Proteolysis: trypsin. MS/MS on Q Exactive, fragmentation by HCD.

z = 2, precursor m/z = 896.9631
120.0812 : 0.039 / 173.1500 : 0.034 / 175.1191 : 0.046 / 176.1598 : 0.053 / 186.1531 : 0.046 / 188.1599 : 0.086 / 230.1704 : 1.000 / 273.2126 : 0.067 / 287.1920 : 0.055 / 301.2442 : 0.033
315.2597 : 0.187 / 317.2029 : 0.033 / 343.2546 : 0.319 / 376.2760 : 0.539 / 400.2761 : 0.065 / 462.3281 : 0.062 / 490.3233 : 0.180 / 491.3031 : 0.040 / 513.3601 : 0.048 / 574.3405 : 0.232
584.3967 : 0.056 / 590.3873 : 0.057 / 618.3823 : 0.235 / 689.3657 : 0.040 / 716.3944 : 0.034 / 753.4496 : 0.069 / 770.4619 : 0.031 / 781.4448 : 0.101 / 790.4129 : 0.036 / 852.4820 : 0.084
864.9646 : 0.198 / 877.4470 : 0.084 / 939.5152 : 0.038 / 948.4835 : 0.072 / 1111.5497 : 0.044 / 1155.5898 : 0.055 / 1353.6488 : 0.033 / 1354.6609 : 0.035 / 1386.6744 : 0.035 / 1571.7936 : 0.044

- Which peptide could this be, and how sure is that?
  [+229.1629]-LFQYASTDM[+15.9949]DK[+229.1629]
Confidence in the match: very high, 99%

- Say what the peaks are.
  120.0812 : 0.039 [F immonium] / 173.1500 : 0.034 [?] / 175.1191 : 0.046 [?] / 176.1598 : 0.053 [?] / 186.1531 : 0.046 [?] / 188.1599 : 0.086 [?] / 230.1704 : 1.000 [intact tag] / 273.2126 : 0.067 [?] / 287.1920 : 0.055 [?] / 301.2442 : 0.033 [?]
315.2597 : 0.187 [a1] / 317.2029 : 0.033 [?] / 343.2546 : 0.319 [b1] / 376.2760 : 0.539 [y1] / 400.2761 : 0.065 [?] / 462.3281 : 0.062 [a2] / 490.3233 : 0.180 [b2] / 491.3031 : 0.040 [y2] / 513.3601 : 0.048 [?] / 574.3405 : 0.232 [y3-CH4SO]
584.3967 : 0.056 [?] / 590.3873 : 0.057 [a3] / 618.3823 : 0.235 [b3] / 689.3657 : 0.040 [y4-CH4SO] / 716.3944 : 0.034 [?] / 753.4496 : 0.069 [a4] / 770.4619 : 0.031 [?] / 781.4448 : 0.101 [b4] / 790.4129 : 0.036 [y5-CH4SO] / 852.4820 : 0.084 [b5]
864.9646 : 0.198 [precursor-CH4SO 2+] / 877.4470 : 0.084 [y6-CH4SO] / 939.5152 : 0.038 [b6] / 948.4835 : 0.072 [y7-CH4SO] / 1111.5497 : 0.044 [y8-CH4SO] / 1155.5898 : 0.055 [b8] / 1353.6488 : 0.033 [b10-CH4SO] / 1354.6609 : 0.035 [b10-CH4SO M+1] / 1386.6744 : 0.035 [y10-CH4SO] / 1571.7936 : 0.044 [?]

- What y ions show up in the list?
  y1 and y2.

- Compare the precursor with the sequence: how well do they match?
  The expected m/z is 896.9632, making the error -0.1 ppm.

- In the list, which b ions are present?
  b1, b2, b3, b4, b5, b6 and b8.